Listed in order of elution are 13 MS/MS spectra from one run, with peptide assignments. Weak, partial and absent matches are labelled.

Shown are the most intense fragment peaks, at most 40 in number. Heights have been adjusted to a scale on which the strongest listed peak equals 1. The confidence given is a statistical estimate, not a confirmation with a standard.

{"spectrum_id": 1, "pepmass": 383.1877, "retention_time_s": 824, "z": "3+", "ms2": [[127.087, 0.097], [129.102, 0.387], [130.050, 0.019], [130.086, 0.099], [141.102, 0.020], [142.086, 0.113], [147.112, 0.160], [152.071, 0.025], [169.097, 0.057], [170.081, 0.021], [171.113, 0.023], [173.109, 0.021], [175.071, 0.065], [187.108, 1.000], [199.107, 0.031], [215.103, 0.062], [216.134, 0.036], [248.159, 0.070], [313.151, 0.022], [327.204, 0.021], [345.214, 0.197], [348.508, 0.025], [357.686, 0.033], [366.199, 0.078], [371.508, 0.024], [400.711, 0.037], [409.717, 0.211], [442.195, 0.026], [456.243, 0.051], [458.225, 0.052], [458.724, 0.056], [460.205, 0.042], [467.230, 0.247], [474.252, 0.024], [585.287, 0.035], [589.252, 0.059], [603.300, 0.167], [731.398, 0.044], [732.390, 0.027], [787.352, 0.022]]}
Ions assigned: {"129.102": "y(1)-18", "130.086": "y(1)-17", "147.112": "y(1)", "171.113": "PT-28 internal", "173.109": "y(3)(2+)", "187.108": "a(2)", "199.107": "PT internal", "215.103": "b(2)", "216.134": "SK internal", "248.159": "y(2)", "327.204": "y(3)-18", "345.214": "y(3)", "357.686": "y(6)-17(2+)", "366.199": "y(6)(2+)", "400.711": "y(7)-18(2+)", "409.717": "y(7)(2+)", "442.195": "b(8)-17(2+)", "456.243": "y(4)-18", "458.225": "y(8)-18(2+)", "458.724": "y(8)-17(2+)", "460.205": "DSKE internal", "467.230": "y(8)(2+)", "474.252": "y(4)", "585.287": "y(5)-18", "603.300": "y(5)", "731.398": "y(6)"}
First choice: DVDSKEEPTK - almost certain
Precursor error: +0.7 ppm | Source protein: Uncharacterized protein (RvY_09625-1, A0A1D1VA16) | Species: Ramazzottius varieornatus | Order taken from the database: D1-V2

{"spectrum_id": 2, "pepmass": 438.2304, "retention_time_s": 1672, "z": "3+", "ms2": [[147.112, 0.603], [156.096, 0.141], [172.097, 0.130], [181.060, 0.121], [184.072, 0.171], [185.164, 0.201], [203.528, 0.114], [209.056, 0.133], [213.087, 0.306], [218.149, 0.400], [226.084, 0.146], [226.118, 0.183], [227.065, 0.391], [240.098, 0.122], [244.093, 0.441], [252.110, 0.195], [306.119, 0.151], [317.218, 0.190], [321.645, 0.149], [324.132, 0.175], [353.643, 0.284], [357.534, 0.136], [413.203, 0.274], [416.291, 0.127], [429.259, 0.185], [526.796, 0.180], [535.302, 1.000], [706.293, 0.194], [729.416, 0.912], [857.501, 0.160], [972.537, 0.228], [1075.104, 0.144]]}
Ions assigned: {"147.112": "y(1)", "213.087": "PD internal", "218.149": "y(2)", "226.084": "b(2)-18", "226.118": "QP internal", "227.065": "b(2)-17", "244.093": "b(2)", "317.218": "y(3)", "413.203": "PSEV internal", "416.291": "y(4)", "429.259": "y(8)(2+)", "535.302": "y(10)(2+)", "729.416": "y(7)", "857.501": "y(8)", "972.537": "y(9)"}
First choice: DQPDKPSEVVAK - almost certain
Precursor error: +1.8 ppm | Source protein: Uncharacterized protein (RvY_00942-1, A0A1D1UEJ7) | Species: Ramazzottius varieornatus | Order taken from the database: D1-Q2, P6-E8

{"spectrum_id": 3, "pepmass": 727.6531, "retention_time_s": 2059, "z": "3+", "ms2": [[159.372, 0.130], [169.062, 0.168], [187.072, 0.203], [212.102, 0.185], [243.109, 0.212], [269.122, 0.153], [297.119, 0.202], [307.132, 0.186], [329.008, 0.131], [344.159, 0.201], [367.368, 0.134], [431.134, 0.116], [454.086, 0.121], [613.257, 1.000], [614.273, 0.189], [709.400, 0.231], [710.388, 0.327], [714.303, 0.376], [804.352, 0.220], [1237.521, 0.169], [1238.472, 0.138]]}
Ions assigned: {"169.062": "b(2)-18", "187.072": "b(2)", "243.109": "y(2)", "297.119": "b(4)-18", "307.132": "y(6)(2+)", "344.159": "y(3)", "613.257": "y(6)", "714.303": "y(7)", "804.352": "y(16)(2+)", "1237.521": "b(14)-17"}
First choice: EGAGSTAGTDHGNVNVTPGDTHS - highly likely
Precursor error: +0.4 ppm | Source protein: Glycine zipper domain-containing protein (RvY_13337-1, A0A1D1VW31) | Species: Ramazzottius varieornatus | Order taken from the database: E1-G2, A3-A7, G8-V16, P18-D20, H22-S23

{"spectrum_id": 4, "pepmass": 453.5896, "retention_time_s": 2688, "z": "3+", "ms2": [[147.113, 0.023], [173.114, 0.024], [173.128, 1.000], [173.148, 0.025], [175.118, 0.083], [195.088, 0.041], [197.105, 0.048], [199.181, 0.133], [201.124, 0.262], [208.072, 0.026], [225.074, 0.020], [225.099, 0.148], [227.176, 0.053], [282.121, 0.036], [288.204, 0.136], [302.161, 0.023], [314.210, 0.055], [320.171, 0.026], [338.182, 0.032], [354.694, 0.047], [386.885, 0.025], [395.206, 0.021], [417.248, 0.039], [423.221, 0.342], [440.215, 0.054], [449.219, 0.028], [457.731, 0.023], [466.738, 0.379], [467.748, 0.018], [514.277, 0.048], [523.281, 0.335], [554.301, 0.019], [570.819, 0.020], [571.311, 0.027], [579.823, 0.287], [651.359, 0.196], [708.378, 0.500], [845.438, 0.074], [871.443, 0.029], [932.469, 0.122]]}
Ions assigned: {"173.128": "a(2)", "175.118": "y(1)", "195.088": "HG internal", "197.105": "SH-28 internal", "199.181": "LL-28 internal", "201.124": "b(2)", "225.099": "SH internal", "227.176": "LL internal", "282.121": "SHG internal", "288.204": "y(2)", "314.210": "b(3)", "320.171": "LSH-18 internal", "338.182": "LSH internal", "354.694": "y(6)(2+)", "386.885": "y(10)(3+)", "395.206": "LSHG internal", "417.248": "y(3)", "423.221": "y(7)(2+)", "457.731": "y(8)-18(2+)", "466.738": "y(8)(2+)", "514.277": "y(9)-18(2+)", "523.281": "y(9)(2+)", "554.301": "y(4)", "570.819": "y(10)-18(2+)", "571.311": "y(10)-17(2+)", "579.823": "y(10)(2+)", "651.359": "y(5)", "708.378": "y(6)", "845.438": "y(7)", "932.469": "y(8)"}
First choice: SLLLSHGPHELR - almost certain
Precursor error: +0.2 ppm | Source protein: Vitellogenin domain-containing protein (RvY_01091-1, A0A1D1UL60) | Species: Ramazzottius varieornatus | Order taken from the database: S1-L2

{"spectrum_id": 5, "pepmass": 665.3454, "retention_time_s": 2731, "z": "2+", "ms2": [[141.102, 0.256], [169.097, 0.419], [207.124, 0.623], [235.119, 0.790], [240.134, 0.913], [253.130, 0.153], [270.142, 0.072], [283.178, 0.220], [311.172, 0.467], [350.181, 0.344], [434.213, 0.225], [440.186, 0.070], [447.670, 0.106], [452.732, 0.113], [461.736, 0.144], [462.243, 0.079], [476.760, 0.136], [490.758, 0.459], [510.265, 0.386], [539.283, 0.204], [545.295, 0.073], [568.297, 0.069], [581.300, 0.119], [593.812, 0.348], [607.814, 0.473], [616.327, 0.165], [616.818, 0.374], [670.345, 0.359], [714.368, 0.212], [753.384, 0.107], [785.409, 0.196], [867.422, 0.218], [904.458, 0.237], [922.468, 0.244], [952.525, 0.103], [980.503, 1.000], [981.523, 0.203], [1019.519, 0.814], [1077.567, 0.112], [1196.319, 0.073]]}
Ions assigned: {"141.102": "a(2)", "169.097": "b(2)", "235.119": "y(2)-18", "240.134": "b(3)", "253.130": "y(2)", "283.178": "a(4)", "311.172": "b(4)", "350.181": "y(3)", "434.213": "b(9)(2+)", "461.736": "y(8)(2+)", "462.243": "HNLP internal", "490.758": "b(10)(2+)", "510.265": "y(9)(2+)", "539.283": "b(11)(2+)", "581.300": "y(11)(2+)", "607.814": "b(12)(2+)", "616.327": "b(7)", "616.818": "y(12)(2+)", "670.345": "PHAHNL internal", "714.368": "y(6)", "753.384": "b(8)", "785.409": "y(7)", "867.422": "b(9)", "922.468": "y(8)", "980.503": "b(10)", "1019.519": "y(9)", "1077.567": "b(11)"}
First choice: PAAAPHAHNLPHP - almost certain
Precursor error: +1.8 ppm | Source protein: LEA5 (RvY_18026-1, A0A1D1W653) | Species: Ramazzottius varieornatus | Order taken from the database: none

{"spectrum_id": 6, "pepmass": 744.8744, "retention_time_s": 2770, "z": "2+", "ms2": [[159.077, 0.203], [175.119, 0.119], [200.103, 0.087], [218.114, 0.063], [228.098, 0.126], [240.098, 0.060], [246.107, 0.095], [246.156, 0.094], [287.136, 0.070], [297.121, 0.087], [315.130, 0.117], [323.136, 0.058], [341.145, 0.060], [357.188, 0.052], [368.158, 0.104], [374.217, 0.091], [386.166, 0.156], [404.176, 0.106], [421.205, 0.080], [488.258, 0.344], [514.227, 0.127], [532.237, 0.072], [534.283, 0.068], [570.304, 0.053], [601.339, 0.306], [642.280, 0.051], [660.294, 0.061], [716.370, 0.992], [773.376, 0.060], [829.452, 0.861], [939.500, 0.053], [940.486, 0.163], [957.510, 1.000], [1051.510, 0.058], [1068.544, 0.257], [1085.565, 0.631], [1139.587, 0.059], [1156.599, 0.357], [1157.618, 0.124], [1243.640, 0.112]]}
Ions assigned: {"159.077": "b(2)", "175.119": "y(1)", "200.103": "AQ internal", "218.114": "a(3)", "228.098": "b(3)-18", "246.107": "b(3)", "246.156": "y(2)", "287.136": "SAQ internal", "315.130": "b(4)-18", "357.188": "y(3)-17", "374.217": "y(3)", "386.166": "b(5)-18", "404.176": "b(5)", "488.258": "y(4)", "514.227": "b(6)-18", "532.237": "b(6)", "534.283": "y(9)-18(2+)", "601.339": "y(5)", "642.280": "b(7)-18", "660.294": "b(7)", "716.370": "y(6)", "773.376": "b(8)", "829.452": "y(7)", "939.500": "y(8)-18", "940.486": "y(8)-17", "957.510": "y(8)", "1068.544": "y(9)-17", "1085.565": "y(9)", "1139.587": "y(10)-17", "1156.599": "y(10)", "1243.640": "y(11)"}
First choice: TGSSAQQIDINQAR - almost certain
Precursor error: +0.9 ppm | Source protein: SEA domain-containing protein (RvY_16129-2, A0A1D1VXD7) | Species: Ramazzottius varieornatus | Order taken from the database: T1-G2

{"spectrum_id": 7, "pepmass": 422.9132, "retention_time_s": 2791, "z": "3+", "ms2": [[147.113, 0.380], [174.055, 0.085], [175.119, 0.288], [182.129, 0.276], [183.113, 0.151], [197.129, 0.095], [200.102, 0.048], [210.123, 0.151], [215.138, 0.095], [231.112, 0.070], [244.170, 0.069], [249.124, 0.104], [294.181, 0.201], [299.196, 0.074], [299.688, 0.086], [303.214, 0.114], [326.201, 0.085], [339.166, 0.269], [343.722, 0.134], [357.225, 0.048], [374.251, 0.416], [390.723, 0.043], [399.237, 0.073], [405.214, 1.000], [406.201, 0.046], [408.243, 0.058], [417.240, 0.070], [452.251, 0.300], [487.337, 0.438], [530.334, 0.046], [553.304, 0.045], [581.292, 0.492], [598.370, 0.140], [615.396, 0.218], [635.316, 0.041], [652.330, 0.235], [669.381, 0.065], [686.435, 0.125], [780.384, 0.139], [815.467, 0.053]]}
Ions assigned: {"175.119": "y(1)", "200.102": "AQ internal", "210.123": "b(2)-18", "244.170": "y(4)(2+)", "299.688": "y(5)-17(2+)", "303.214": "y(2)", "339.166": "b(3)", "343.722": "y(6)(2+)", "357.225": "y(3)-17", "374.251": "y(3)", "399.237": "y(7)-18(2+)", "408.243": "y(7)(2+)", "417.240": "parent-17(3+)", "452.251": "b(4)", "487.337": "y(4)", "581.292": "b(5)", "598.370": "y(5)-17", "615.396": "y(5)", "635.316": "b(6)-17", "652.330": "b(6)", "686.435": "y(6)", "780.384": "b(7)", "815.467": "y(7)"}
First choice: QVE(-h2o)LEAQLAKR - more likely than not; alternatively QVELE(-h2o)AQLAKR - less likely
Positional isomers that this scan does not fully resolve.
Source protein: Cytosolic-abundant heat soluble protein 2 (CAHS2, J7MDG6) | Species: Ramazzottius varieornatus

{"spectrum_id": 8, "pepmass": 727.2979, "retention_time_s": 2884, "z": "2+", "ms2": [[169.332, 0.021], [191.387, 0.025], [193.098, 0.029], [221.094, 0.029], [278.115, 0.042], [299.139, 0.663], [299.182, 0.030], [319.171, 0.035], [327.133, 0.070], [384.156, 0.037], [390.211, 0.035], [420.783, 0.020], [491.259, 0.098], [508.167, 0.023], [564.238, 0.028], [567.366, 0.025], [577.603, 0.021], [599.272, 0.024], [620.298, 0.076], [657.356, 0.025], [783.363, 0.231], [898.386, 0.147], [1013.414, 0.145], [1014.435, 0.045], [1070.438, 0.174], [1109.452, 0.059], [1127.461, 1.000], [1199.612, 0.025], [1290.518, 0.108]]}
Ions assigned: {"278.115": "YGG internal", "299.139": "a(2)", "319.171": "y(3)", "327.133": "b(2)", "384.156": "b(3)", "390.211": "y(4)", "491.259": "y(5)", "564.238": "y(11)(2+)", "620.298": "y(6)", "783.363": "y(7)", "898.386": "y(8)", "1013.414": "y(9)", "1070.438": "y(10)", "1109.452": "y(11)-18", "1127.461": "y(11)", "1290.518": "y(12)"}
First choice: YYGGN(deam)DYETAGSR - almost certain
Precursor error: +1.3 ppm | Source protein: Uncharacterized protein (RvY_02388-1, A0A1D1UMW5) | Species: Ramazzottius varieornatus | Order taken from the database: G11-R13

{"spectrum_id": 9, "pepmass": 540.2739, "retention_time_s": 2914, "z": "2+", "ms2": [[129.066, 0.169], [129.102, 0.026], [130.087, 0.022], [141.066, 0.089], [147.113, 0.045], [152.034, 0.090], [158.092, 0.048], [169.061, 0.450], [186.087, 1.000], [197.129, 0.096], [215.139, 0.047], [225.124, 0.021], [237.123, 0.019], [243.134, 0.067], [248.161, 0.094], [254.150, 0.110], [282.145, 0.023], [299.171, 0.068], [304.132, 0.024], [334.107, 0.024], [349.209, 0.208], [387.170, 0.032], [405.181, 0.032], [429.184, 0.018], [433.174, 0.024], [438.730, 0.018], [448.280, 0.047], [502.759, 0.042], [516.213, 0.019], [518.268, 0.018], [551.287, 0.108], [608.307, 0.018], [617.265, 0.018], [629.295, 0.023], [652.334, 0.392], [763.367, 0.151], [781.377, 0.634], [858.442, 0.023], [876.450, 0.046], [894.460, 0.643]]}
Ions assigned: {"129.102": "y(1)-18", "130.087": "y(1)-17", "147.113": "y(1)", "158.092": "a(2)", "169.061": "b(2)-17", "186.087": "b(2)", "215.139": "IE-28 internal", "225.124": "IE-18 internal", "243.134": "IE internal", "248.161": "y(2)", "282.145": "b(3)-17", "299.171": "b(3)", "304.132": "TCV internal", "334.107": "ETC internal", "349.209": "y(3)", "405.181": "TCVT internal", "433.174": "ETCV internal", "438.730": "y(8)-18(2+)", "448.280": "y(4)", "502.759": "y(9)-18(2+)", "551.287": "y(5)", "652.334": "y(6)", "763.367": "y(7)-18", "781.377": "y(7)", "876.450": "y(8)-18", "894.460": "y(8)"}
First choice: GQIETCVTTK - almost certain
Precursor error: +0.4 ppm | Source protein: Vitellogenin domain-containing protein (RvY_01091-1, A0A1D1UL60) | Species: Ramazzottius varieornatus | Order taken from the database: G1-Q2

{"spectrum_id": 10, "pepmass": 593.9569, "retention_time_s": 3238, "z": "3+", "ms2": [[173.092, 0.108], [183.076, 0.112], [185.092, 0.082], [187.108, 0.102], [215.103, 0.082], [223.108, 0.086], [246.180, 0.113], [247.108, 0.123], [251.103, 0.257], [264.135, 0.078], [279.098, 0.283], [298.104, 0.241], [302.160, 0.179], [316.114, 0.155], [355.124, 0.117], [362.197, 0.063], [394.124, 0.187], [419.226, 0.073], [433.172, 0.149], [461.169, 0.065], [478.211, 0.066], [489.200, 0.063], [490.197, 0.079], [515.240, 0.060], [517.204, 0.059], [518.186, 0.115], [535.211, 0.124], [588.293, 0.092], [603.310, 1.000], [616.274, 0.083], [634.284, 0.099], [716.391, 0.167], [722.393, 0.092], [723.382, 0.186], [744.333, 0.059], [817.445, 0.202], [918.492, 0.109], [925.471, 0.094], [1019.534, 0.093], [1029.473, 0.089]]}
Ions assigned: {"246.180": "y(2)", "264.135": "a(2)", "362.197": "y(6)(2+)", "489.200": "b(4)-17", "588.293": "y(10)(2+)", "723.382": "y(6)", "925.471": "y(8)"}
First choice: QYVDVSYTTPHQN(deam)VK - about even; alternatively QYVDVSYTTPHQ(deam)NVK - less likely
Positional isomers that this scan does not fully resolve.

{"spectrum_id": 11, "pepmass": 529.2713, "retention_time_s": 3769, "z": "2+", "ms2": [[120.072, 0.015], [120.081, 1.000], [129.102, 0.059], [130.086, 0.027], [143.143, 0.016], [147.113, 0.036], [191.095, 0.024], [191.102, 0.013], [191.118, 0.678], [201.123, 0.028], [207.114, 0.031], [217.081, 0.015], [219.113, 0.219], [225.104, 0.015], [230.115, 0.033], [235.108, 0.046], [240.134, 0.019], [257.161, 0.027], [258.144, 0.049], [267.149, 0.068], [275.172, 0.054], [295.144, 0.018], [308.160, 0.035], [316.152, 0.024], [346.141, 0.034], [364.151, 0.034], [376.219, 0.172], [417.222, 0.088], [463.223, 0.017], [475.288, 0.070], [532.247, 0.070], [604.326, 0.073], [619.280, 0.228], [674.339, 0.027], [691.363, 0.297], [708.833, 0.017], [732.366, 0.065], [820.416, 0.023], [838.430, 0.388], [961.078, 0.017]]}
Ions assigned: {"120.081": "Imm-F", "129.102": "y(1)-18", "130.086": "y(1)-17", "147.113": "y(1)", "191.118": "a(2)", "201.123": "VT internal", "207.114": "FS-28 internal", "217.081": "SE internal", "219.113": "b(2)", "230.115": "TQ internal", "235.108": "FS internal", "257.161": "y(2)-18", "258.144": "y(2)-17", "267.149": "FF-28 internal", "275.172": "y(2)", "295.144": "FF internal", "316.152": "SEV internal", "346.141": "FSE-18 internal", "364.151": "FSE internal", "376.219": "y(3)", "463.223": "FSEV internal", "475.288": "y(4)", "604.326": "y(5)", "674.339": "y(6)-17", "691.363": "y(6)", "820.416": "y(7)-18", "838.430": "y(7)"}
First choice: AFFSEVTQK isolated at M+1 - almost certain
Source protein: Peptidase M24 domain-containing protein (RvY_03235-1, A0A1D1UUE1) | Species: Ramazzottius varieornatus | Order taken from the database: A1-F2

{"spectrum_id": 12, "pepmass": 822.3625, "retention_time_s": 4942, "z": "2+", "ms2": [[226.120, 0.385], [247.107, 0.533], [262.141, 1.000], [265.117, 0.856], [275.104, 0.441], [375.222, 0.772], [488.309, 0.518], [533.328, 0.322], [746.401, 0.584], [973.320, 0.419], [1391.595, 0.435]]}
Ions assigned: {"262.141": "y(2)", "265.117": "a(2)", "275.104": "b(2)-18", "375.222": "y(3)", "488.309": "y(4)", "746.401": "y(6)"}
First choice: EYEDM(ox)NVEEILDK isolated at M+1 - highly likely
Source protein: Tropomodulin (RvY_05966, A0A1D1UZW4) | Species: Ramazzottius varieornatus | Order taken from the database: E1-V7, D12-K13

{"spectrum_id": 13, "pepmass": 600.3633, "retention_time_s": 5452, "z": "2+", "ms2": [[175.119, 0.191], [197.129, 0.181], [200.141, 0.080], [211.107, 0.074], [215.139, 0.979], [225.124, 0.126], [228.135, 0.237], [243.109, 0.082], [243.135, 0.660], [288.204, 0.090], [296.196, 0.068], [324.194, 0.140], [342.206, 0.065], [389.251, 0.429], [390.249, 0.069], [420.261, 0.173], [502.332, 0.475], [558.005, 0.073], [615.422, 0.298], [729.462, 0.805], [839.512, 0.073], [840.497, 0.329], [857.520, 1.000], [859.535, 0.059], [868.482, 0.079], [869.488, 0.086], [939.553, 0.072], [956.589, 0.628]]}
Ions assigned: {"175.119": "y(1)", "200.141": "VQ-28 internal", "215.139": "a(2)", "225.124": "b(2)-18", "228.135": "VQ internal", "243.109": "QN internal", "243.135": "b(2)", "288.204": "y(2)", "324.194": "b(3)-18", "342.206": "b(3)", "389.251": "y(3)", "420.261": "y(7)-18(2+)", "502.332": "y(4)", "615.422": "y(5)", "729.462": "y(6)", "839.512": "y(7)-18", "840.497": "y(7)-17", "857.520": "y(7)", "939.553": "y(8)-17", "956.589": "y(8)"}
First choice: ELVQNLITLR isolated at M+1 - about even; alternatively ELVQNLLTLR isolated at M+1 - about even
Leucine and isoleucine cannot be told apart here.

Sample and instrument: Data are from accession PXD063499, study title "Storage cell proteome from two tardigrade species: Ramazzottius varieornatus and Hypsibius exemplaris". Organisms in this study: Ramazzottius varieornatus and Hypsibius exemplaris. Sample conditions: material: storage cells; treatment: starved 48 h. Digestion: trypsin. Spectra from Orbitrap Exploris 480, fragmentation method HCD.